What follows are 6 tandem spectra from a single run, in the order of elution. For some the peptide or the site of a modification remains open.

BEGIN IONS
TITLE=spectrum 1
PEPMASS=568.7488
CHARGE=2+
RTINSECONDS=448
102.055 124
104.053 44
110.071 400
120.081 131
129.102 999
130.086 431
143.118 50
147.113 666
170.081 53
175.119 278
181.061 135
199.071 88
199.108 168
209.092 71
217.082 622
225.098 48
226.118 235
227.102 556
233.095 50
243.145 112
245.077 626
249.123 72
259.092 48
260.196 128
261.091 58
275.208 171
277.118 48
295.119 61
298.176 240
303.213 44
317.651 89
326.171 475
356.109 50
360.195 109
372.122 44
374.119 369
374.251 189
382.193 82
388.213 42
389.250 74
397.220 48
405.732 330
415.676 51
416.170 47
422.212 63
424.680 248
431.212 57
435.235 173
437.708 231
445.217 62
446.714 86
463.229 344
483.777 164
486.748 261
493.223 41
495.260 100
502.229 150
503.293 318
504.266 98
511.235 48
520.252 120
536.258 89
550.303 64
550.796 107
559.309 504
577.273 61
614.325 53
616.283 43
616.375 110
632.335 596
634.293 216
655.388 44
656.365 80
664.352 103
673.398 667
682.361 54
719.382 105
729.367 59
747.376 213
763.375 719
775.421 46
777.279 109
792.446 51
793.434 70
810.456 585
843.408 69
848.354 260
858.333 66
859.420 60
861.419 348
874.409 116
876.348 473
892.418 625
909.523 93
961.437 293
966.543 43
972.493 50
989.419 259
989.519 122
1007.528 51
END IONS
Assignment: DEEMEQ[+0.9840]AKR (99%)
Precursor error: +1.3 ppm; Backbone bonds with an ion: 8 of 8
Matched peaks:
763.375  y6
245.077  b2
892.418  y7
217.082  a2
632.335  y5
374.119  b3
503.293  y4
175.119  y1
437.708  y7-H2O 2+
374.251  y3
502.229  y8-H2O 2+
102.055  E immonium
874.409  y7-H2O
446.714  y7 2+
382.193  y6 2+
614.325  y5-H2O
356.109  b3-H2O
511.235  y8 2+
104.053  M immonium
303.213  y2

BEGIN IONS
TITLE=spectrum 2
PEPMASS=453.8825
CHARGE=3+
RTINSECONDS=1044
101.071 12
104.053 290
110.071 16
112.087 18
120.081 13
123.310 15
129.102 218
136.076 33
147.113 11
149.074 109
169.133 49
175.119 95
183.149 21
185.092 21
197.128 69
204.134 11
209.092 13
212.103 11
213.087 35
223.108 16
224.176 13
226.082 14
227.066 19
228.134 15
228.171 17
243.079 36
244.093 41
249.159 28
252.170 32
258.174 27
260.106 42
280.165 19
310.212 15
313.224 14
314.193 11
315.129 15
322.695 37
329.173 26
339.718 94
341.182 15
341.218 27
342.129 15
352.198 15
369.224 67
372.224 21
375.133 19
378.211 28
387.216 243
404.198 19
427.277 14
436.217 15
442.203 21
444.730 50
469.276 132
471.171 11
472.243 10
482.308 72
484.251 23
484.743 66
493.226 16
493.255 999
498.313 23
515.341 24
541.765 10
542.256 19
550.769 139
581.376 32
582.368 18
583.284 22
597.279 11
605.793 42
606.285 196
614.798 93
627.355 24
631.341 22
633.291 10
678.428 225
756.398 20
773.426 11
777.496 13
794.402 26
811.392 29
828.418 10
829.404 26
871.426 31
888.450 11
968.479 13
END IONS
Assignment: MQDPDEEALRR (99%)
Precursor error: +0.6 ppm; Backbone bonds with an ion: 8 of 10
Matched peaks:
493.255  y8 2+
104.053  M immonium
387.216  y6 2+
606.285  y10-NH3 2+
550.769  y9 2+
175.119  y1
614.798  y10 2+
484.743  y8-NH3 2+
444.730  y7 2+
260.106  b2
605.793  y10-H2O 2+
244.093  int(QD)
322.695  y5 2+
243.079  b2-NH3
213.087  int(DP)
871.426  y7-NH3
378.211  y6-H2O 2+
258.174  y4 2+
329.173  y8 3+
515.341  y4
627.355  y5-NH3
498.313  y4-NH3
484.251  y8-H2O 2+
185.092  int(DP-CO)
756.398  y6-NH3
542.256  y9-NH3 2+
375.133  b3
112.087  R-NH3 immonium
436.217  y7-NH3 2+
342.129  int(PDE)
427.277  y3-NH3
968.479  y8-NH3
101.071  Q immonium
471.171  int(PDEE)
773.426  y6
314.193  y2-NH3
888.450  y7
541.765  y9-H2O 2+

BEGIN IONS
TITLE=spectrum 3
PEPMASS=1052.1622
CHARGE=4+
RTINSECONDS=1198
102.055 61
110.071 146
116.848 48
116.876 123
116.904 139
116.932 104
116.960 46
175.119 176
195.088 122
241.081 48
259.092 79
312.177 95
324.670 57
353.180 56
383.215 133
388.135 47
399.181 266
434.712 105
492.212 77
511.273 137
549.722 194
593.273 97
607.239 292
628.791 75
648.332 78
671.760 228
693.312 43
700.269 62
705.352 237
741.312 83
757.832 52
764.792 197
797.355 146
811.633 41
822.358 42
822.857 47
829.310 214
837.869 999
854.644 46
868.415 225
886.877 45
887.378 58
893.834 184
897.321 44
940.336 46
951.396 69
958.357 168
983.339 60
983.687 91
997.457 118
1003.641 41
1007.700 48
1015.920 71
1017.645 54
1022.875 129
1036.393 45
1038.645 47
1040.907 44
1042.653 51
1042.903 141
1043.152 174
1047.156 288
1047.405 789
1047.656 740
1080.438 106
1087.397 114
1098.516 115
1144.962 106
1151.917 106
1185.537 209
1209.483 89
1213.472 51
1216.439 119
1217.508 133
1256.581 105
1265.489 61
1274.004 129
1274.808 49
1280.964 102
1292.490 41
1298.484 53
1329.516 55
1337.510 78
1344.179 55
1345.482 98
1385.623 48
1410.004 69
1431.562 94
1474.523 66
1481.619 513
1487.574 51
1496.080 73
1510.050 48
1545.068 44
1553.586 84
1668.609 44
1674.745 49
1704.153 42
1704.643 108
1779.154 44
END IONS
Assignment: HGHRGHDGEDDEGEEEEEEEEEEEEASTEYGHQAHR via the M+2 peak (99%)
Backbone bonds with an ion: 29 of 35
Matched peaks:
1047.405  p-NH3 4+
1047.656  p-NH3 4+ 13C
607.239  b11 2+
1047.156  p-H2O 4+
399.181  b7 2+
705.352  y6
671.760  b12 2+
868.415  y7
829.310  b15 2+
1185.537  y10
764.792  b14 2+
549.722  b10 2+
893.834  b16 2+
175.119  y1
958.357  b17 2+
110.071  H immonium
797.355  b7
511.273  y4
383.215  y3
1274.004  y21 2+
1022.875  b18 2+
195.088  b2
1216.439  b21 2+
997.457  y8
1098.516  y9
1087.397  b19 2+
1144.962  y19 2+
1080.438  y18 2+
1151.917  b20 2+
434.712  y7 2+
1256.581  y11
1280.964  b22 2+
1345.482  b23 2+
593.273  y10 2+
312.177  y2
1431.562  y24 2+
1209.483  y20 2+
259.092  int(EE)
648.332  y5
492.212  b9 2+
628.791  y11 2+
1496.080  y25 2+
1015.920  y17 2+
951.396  y16 2+
1410.004  b24 2+
1474.523  b25 2+
700.269  b13 2+
1265.489  y21-NH3 2+
102.055  E immonium
887.378  y15 2+ 13C
324.670  y5 2+
353.180  y6 2+
1329.516  y22-H2O 2+
757.832  y13 2+
1213.472  b11
1487.574  y25-NH3 2+
1385.623  y12
241.081  int(EE-H2O)
1510.050  b26 2+
822.857  y14 2+ 13C
388.135  int(EEE)
940.336  b24 3+
886.877  y15 2+
897.321  b23 3+
1668.609  b29 2+
693.312  y12 2+
822.358  y14 2+

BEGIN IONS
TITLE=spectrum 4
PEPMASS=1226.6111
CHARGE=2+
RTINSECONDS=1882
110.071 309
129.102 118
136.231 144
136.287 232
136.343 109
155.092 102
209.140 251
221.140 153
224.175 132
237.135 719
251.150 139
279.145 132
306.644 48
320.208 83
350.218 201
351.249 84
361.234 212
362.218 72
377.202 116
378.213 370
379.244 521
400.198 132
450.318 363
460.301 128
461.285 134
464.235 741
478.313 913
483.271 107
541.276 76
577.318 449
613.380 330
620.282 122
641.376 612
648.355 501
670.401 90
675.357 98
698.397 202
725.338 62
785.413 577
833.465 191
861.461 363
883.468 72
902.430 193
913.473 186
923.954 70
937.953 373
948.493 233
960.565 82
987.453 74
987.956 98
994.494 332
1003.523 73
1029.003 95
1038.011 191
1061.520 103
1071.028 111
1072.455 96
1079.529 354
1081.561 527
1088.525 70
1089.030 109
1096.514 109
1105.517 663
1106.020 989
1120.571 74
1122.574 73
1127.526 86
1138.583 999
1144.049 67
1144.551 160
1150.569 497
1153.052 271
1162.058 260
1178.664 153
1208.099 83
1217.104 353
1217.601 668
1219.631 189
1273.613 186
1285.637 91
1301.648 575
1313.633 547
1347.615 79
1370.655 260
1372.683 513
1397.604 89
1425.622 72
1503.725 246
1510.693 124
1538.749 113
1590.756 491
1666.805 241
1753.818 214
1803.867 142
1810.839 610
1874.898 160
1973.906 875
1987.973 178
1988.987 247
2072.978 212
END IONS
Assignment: KIHVYGYSMAYGPAQHAISTEK via the M+1 peak (99%)
Backbone bonds with an ion: 20 of 21
Matched peaks:
1138.583  y11
1106.020  y20 2+ 13C
478.313  b4
1973.906  y18
464.235  y4
237.135  int(HV)
1217.601  p-NH3 2+
1105.517  y20 2+
641.376  b5
1810.839  y17
785.413  y7
1301.648  y12
1313.633  b11
1081.561  y10
379.244  b3
1372.683  y13
648.355  y6
1150.569  b10
1590.756  y15
577.318  y5
937.953  b17 2+
450.318  a4
861.461  b7
1079.529  b9
1217.104  p-H2O 2+
994.494  b18 2+
613.380  a5
110.071  H immonium
1153.052  b21 2+
1162.058  y21 2+
1370.655  b12
209.140  int(HV-CO)
1988.987  b18 13C
1503.725  y14
1666.805  b15
948.493  b8
1753.818  y16
361.234  b3-H2O
2072.978  y19
698.397  b6
350.218  int(IHV)
902.430  b16 2+
833.465  a7
1038.011  b19 2+
913.473  y8
1987.973  b18
1874.898  b17
1144.551  b21-NH3 2+
1803.867  b16
251.150  int(IH)
461.285  b4-NH3
224.175  b2-H2O
400.198  int(HVY)
460.301  b4-H2O
129.102  y1-H2O
377.202  y3
1538.749  b14
1089.030  b20 2+ 13C
1096.514  y20-H2O 2+
1061.520  b9-H2O
987.956  y18 2+ 13C
1029.003  b19-H2O 2+
1285.637  a11
670.401  a6
351.249  a3
987.453  y18 2+
1120.571  y11-H2O
1122.574  a10
362.218  b3-NH3
1088.525  b20 2+
1144.049  b21-H2O 2+

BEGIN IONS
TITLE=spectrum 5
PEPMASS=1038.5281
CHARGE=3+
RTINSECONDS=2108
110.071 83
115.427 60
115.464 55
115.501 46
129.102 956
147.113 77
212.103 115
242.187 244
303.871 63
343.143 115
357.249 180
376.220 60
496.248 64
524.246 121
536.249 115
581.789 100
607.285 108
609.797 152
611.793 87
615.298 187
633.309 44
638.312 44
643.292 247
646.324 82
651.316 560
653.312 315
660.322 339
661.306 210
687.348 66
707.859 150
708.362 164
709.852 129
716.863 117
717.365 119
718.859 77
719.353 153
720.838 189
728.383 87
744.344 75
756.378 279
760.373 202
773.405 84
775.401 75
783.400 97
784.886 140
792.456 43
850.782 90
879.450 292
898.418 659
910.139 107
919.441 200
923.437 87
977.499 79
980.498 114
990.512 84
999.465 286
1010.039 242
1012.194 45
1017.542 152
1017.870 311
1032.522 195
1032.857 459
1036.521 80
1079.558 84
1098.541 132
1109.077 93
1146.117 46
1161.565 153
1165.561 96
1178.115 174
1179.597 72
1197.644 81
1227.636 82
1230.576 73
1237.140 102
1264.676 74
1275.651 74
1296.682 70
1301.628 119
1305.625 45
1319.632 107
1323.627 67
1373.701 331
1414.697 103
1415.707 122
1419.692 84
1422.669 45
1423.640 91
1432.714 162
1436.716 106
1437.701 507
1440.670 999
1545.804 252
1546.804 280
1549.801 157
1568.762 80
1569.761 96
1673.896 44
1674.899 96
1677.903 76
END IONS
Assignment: none found

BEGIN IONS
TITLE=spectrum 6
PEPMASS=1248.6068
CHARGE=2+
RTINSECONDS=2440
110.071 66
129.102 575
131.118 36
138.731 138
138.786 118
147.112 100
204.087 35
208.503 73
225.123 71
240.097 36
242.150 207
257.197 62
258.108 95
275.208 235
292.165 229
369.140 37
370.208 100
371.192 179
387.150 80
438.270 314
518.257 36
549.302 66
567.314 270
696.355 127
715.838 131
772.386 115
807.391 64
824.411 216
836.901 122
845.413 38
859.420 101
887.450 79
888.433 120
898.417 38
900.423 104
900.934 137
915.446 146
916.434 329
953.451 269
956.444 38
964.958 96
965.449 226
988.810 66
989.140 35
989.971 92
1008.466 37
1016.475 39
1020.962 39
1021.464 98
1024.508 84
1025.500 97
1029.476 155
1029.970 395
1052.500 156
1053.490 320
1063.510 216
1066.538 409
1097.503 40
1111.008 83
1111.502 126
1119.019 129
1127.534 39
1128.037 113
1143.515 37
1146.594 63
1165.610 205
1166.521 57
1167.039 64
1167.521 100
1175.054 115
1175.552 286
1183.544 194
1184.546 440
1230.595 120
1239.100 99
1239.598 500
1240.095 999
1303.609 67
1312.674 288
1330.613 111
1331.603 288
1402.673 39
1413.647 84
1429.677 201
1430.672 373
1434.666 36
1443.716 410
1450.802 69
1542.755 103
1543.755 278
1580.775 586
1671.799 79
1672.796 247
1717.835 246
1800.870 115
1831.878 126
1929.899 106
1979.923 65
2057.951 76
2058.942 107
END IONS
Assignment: LQQ[+0.9840]FFNHHMFVLEQEEYKK (99%)
Precursor error: +1.9 ppm; Backbone bonds with an ion: 17 of 18
Matched peaks:
1240.095  p-NH3 2+
1580.775  y12
129.102  y1-H2O
1239.598  p-H2O 2+
1443.716  y11
1066.538  y8
1029.970  b16 2+
1430.672  b11
916.434  b7
1053.490  b8
438.270  y3
1331.603  b10
1312.674  y10
1175.552  b18 2+
1543.755  b12
567.314  y4
953.451  y7
1672.796  b13
1717.835  y13
275.208  y2
292.165  int(YK)
965.449  b15 2+
1063.510  y16 2+
824.411  y6
242.150  b2
1165.610  y9
1183.544  y18-NH3 2+
371.192  b3
900.934  b14 2+
715.838  b11 2+
1119.019  y17-H2O 2+
696.355  y5
1111.502  b17 2+
1831.878  y14
836.901  b13 2+
888.433  a7
772.386  b12 2+
1800.870  b14
1128.037  y17 2+
2058.942  b16
1929.899  b15
859.420  y13 2+
147.112  y1
1021.464  b16-NH3 2+
1025.500  a8
258.108  int(QQ[+0.9840])
989.971  y15 2+
1413.647  b11-NH3
387.150  int(EQE)
225.123  b2-NH3
1303.609  a10
549.302  y4-H2O
110.071  H immonium
1167.039  b18-NH3 2+
807.391  y6-NH3
257.197  y2-H2O
1166.521  b9-H2O
1020.962  b16-H2O 2+
1402.673  a11
956.444  b15-H2O 2+
898.417  b7-H2O
369.140  int(EQE-H2O)
518.257  b4

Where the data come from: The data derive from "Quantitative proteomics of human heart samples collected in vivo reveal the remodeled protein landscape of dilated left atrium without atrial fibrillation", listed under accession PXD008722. Sampled organism(s): Homo sapiens. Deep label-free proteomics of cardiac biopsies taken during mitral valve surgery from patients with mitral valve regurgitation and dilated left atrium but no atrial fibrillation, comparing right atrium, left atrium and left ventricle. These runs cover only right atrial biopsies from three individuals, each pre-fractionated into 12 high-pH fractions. Sample details: material: right atrium biopsy; clinical group: mitral valve regurgitation; fraction: 5. The protease used was trypsin. Note that the data were acquired on Q Exactive with HCD fragmentation.